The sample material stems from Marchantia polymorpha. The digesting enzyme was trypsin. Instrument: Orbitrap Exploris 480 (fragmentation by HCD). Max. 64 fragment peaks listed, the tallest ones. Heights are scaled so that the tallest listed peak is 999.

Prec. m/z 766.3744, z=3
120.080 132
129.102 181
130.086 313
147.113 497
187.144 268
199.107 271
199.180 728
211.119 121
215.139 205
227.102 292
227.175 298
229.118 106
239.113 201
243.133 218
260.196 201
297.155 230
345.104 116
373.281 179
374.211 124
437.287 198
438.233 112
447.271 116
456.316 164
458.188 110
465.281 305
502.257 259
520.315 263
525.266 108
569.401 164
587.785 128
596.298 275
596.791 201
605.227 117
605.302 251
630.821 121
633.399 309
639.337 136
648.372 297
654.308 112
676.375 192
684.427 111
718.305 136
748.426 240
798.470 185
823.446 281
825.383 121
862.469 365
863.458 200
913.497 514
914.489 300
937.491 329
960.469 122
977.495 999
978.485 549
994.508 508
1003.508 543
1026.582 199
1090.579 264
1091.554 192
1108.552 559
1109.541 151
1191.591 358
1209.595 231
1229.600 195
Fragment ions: 147.113 (y_1), 438.233 (y_4), 648.372 (y_6), 1003.508 (y_9), 502.257 (y_9++), 1229.600 (y_11), 243.133 (b_2), 129.102 (y_1-H2O), 130.086 (y_1-NH3), 215.139 (a_2), 120.080 (imm F)
Candidate: IEAPAQLDETPEPEEPIFSGK
Confidence: 0.80
Measured neutral mass: 2296.101 Da